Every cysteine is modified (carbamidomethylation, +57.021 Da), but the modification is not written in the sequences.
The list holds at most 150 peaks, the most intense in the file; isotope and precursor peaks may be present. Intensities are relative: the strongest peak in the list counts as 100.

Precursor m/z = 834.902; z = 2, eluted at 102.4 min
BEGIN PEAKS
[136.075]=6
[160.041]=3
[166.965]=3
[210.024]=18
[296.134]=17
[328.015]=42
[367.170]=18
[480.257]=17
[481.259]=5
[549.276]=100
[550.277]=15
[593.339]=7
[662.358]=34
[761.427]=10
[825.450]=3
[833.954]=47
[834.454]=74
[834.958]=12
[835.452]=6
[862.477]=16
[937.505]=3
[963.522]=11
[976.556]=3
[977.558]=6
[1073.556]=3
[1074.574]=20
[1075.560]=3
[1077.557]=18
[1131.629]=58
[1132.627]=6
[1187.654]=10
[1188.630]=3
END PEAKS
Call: YADNQNTTVLPGYGR
Assignment confidence: 0.90
PTMs: none | Chemical formula: C72H109N21O25 | Share of listed intensity explained: 35% | From protein: Outer membrane ferric siderophore receptor (PP_0267, Q88R67) | Protein positions: 623-637 | Taxon: Pseudomonas putida | Neutral mass: 1667.789 Da | Order not fixed by the main ion series: Y1-Q5, P11-R15
Peak identities:
* 136.075 = Imm-Y
* 549.276 = y5
* 550.277 = y5 iso1
* 662.358 = y6
* 761.427 = y7
* 862.477 = y8
* 963.522 = y9
* 1077.557 = y10
Further peaks fit a co-eluting peptide: TGHALLHTLYQGNLK, charge 2, m/z 833.46; its peaks: b3 296.134, b4 367.170, b5 480.257, b6 593.339

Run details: The specimen is from Pseudomonas putida KT2440. The sample: strain: PaW85 (KT2440 isogenic); material: whole cells; genotype: rluA deletion; medium: M9 glucose + casamino acids; time: mid-log phase. Proteins were digested with trypsin. Acquired on LTQ Orbitrap XL.